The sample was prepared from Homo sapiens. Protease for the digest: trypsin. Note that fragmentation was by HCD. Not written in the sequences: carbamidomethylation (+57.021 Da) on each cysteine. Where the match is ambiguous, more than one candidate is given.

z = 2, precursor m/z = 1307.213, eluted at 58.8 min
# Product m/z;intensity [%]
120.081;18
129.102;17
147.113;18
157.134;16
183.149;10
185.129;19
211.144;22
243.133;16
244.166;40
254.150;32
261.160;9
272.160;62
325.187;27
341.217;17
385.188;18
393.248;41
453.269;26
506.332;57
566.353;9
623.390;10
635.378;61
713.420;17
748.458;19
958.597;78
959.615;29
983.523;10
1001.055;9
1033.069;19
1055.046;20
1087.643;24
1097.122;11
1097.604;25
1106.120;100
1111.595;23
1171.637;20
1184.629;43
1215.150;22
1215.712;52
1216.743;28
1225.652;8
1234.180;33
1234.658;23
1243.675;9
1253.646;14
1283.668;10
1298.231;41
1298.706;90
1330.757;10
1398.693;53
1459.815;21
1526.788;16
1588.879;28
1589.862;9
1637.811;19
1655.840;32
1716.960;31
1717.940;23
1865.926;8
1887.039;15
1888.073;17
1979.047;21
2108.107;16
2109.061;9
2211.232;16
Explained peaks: 147.113 (y1 +K), 393.248 (y3 +FV), 506.332 (y4 +L), 635.378 (y5 +E), 748.458 (y6 +I), 958.597 (y8 +PL), 1087.643 (y9 +E), 1215.712 (y10 +K), 1330.757 (y11 +D), 1459.815 (y12 +E), 1716.960 (y14 +KE), 1887.039 (y16 +GL), 1001.055 (y17^2 +N), 2211.232 (y19 +PL), 1106.120 (y19^2), 1171.637 (y20^2 +M), 1215.150 (y21^2 +S), 185.129 (b2 +AL), 272.160 (b3 +S), 1283.668 (b12), 1398.693 (b13 +D), 1526.788 (b14 +K), 1655.840 (b15 +E), 1979.047 (b18 +PLI), 2108.107 (b19 +E), 1184.629 (b21^2 +LF), 1234.180 (b22^2 +V), 129.102 (y1-H2O), 1097.122 (y19-H2O^2), 1097.604 (y19-NH3^2), 254.150 (b3-H2O), 385.188 (b4-H2O), 1637.811 (b15-H2O), 1225.652 (b22-NH3^2), 157.134 (a2), 244.166 (a3), 1298.231 (precursor-H2O^2), 1298.706 (precursor-NH3^2), 183.149 (internal-PL-CO), 211.144 (internal-PL), 243.133 (internal-IE), 261.160 (internal-LF), 325.187 (internal-PLN), 453.269 (internal-EPLI), 566.353 (internal-PLIEL), 623.390 (internal-PLNGLK), 713.420 (internal-PLIELF), 120.081 (imm F)
Shortlist:
1. ALSMPLNGLKEEDKEPLIELFVK | 0.99
PTMs: none; Theoretical neutral mass: 2612.4135 Da; Explained intensity: 83%; Bonds covered: 17 of 22; Neutral mass: 2612.411 Da